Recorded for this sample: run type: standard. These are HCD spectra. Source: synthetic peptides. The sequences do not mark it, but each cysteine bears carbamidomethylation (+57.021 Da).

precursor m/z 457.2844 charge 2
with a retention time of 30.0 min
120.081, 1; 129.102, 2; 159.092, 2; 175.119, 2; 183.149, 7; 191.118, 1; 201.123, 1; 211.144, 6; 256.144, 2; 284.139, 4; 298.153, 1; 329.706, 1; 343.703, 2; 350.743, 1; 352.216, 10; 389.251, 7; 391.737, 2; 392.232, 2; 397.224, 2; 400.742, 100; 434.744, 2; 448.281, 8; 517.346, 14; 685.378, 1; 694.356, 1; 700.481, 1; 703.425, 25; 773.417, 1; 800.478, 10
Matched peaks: 159.09 [imm. W], 175.12 [y1], 183.15 [a2], 211.14 [b2], 256.14 [internal-PW-CO], 284.14 [internal-PW], 343.70 [y5-NH3 2+], 352.22 [y5 2+], 389.25 [y3], 391.74 [y6-H2O 2+], 392.23 [y6-NH3 2+], 397.22 [b3], 400.74 [y6 2+], 448.28 [precursor-H2O 2+], 517.35 [y4], 703.43 [y5], 800.48 [y6]
Best hit: LPWKTLR
Confidence: 98%
Molecular formula: C44H72N12O9
Precursor mass error: -0.3 ppm
Matched intensity: 93%
Bonds covered: 5 of 6
Measured neutral mass: 912.554 Da